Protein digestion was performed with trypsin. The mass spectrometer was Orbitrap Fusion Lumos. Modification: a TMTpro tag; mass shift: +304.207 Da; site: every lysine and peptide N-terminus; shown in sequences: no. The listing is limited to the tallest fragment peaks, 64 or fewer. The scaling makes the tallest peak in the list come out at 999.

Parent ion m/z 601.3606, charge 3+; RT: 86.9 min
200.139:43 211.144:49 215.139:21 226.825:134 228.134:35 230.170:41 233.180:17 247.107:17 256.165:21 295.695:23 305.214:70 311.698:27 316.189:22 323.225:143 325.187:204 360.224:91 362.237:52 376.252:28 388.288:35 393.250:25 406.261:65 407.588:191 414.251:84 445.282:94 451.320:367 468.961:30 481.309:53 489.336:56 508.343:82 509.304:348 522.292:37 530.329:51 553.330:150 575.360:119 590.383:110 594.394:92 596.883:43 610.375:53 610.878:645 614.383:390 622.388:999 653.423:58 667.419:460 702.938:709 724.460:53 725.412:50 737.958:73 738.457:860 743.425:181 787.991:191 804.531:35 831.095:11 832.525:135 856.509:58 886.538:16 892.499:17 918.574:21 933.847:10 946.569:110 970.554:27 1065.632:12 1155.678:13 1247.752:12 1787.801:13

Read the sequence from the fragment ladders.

At charge 3+, a precursor m/z of 601.3606 gives a neutral mass of 1801.060 Da.

y ions read from the C-terminal end; the starting point is water plus a proton (19.018):
y1 451.320: +432.302 = K(+304.21)
y2 614.383: +163.063 = Y
y3 743.425: +129.042 = E
y4 856.509: +113.084 = L/I
y5 970.554: +114.045 = N
Taking the last y ion from MH+ leaves 831.51 = residues not identified by this step

b series | from N-terminus | start H+ (1.007):
b1 362.237: +361.230 = G with the terminal +304.21
b2 509.304: +147.067 = F
b3 622.388: +113.084 = L/I
b5 832.525: +210.137 = a mass that would fit L/I + P
b6 946.569: +114.044 = N

Putting the steps together: GFL(210.137 Da)NLEYK. This is not a full sequence. Each L may be isoleucine.

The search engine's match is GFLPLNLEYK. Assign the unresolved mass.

PL accounts for the 210.137 gap (calc. 210.137).
Its calculated mass is 1801.064 Da, and the precursor gives 1801.060.

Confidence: 99%
Assigned peaks:
305.214  tag ion
325.187  int(PLN)
362.237  b(1)
451.320  y(1)
481.309  a(2)
509.304  b(2)
594.394  a(3)
614.383  y(2)
622.388  b(3)
725.412  y(3)-H2O
743.425  y(3)
804.531  a(5)
832.525  b(5)
856.509  y(4)
918.574  a(6)
946.569  b(6)
970.554  y(5)
1065.632  y(6)-H2O